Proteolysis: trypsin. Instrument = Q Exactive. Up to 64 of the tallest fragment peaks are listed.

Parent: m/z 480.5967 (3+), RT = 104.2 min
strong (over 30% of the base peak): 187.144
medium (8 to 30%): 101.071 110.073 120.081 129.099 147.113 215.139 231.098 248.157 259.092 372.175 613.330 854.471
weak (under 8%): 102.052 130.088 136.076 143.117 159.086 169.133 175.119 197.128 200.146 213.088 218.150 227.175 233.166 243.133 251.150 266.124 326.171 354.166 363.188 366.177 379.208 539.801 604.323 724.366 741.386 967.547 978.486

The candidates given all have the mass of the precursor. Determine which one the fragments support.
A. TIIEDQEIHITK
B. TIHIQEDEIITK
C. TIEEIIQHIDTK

Pick C, TIEEIIQHIDTK. b and y ions with a match: 4 for A, 4 for B and 8 for C.

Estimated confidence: high, 99%
Annotation:
ion	m/z
imm. Q	101.071
imm. H	110.073
y1-NH3	130.088
y1	147.113
a2	187.144
b2-H2O	197.128
b2	215.139
internal II	227.175
internal EE-CO	231.098
internal IE	243.133
y2	248.157
internal HI	251.150
internal EE	259.092
internal QH	266.124
b3-H2O	326.171
internal IEE-H2O	354.166
y3	363.188
internal HID	366.177
internal IEE	372.175
internal IQH	379.208
y9-H2O++	539.801
y10-H2O++	604.323
y5	613.330
y6-NH3	724.366
y6	741.386
y7	854.471
y8	967.547